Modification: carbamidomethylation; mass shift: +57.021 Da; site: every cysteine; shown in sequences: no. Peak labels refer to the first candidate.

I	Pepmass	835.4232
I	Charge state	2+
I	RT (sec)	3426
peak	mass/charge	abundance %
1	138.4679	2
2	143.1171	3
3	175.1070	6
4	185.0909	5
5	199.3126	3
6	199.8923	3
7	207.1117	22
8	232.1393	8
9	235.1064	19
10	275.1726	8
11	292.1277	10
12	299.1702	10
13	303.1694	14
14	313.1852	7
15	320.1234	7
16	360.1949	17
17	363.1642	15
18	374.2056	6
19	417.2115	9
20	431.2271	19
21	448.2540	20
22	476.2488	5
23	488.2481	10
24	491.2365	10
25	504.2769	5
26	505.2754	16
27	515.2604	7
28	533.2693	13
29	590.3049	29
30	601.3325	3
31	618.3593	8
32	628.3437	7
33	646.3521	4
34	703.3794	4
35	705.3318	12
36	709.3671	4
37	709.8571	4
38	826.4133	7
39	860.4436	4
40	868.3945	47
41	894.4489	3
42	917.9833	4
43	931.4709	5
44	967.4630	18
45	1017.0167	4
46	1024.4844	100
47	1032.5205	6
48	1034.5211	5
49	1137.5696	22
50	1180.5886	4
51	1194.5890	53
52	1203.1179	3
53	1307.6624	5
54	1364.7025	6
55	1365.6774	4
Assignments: a2+ = 207.1117; y2+ = 232.1393; b2+ = 235.1064; internal-YAG = 292.1277; internal-AGLG = 299.1702; y4+ = 360.1949; b4+ = 363.1642; a5+ = 448.2540; b5+ = 476.2488; y5+ = 491.2365; a6+ = 505.2754; b6-H2O+ = 515.2604; b6+ = 533.2693; y6+ = 590.3049; a7+ = 618.3593; b7-H2O+ = 628.3437; b7+ = 646.3521; b8+ = 703.3794; y7+ = 705.3318; y15-H2O++ = 709.3671; y15-NH3++ = 709.8571; parent-H2O++ = 826.4133; y8+ = 868.3945; y9+ = 967.4630; y10+ = 1024.4844; y11+ = 1137.5696; y12+ = 1194.5890; y13+ = 1307.6624; y14+ = 1364.7025
Suggested sequence: AYAGLGIGVYDVMGAGR, probability 99%
Formula: C74H116N20O22S; Explained intensity: 77%; Backbone bonds with an ion: 13 of 16

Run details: Biological source: Mycolicibacterium smegmatis. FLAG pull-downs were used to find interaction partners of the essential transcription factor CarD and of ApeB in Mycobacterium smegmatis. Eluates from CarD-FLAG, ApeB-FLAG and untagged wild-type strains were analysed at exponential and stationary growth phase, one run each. The sample: material: cells; genotype: wild type (untagged); time: stationary phase (24 h); medium: Middlebrook 7H9 with 0.2% glycerol and 0.05% Tween 80; extract: anti-FLAG immunoprecipitation eluate. Peptides were produced with trypsin as the protease. Mass spectrometer Orbitrap Fusion Lumos, fragmentation HCD.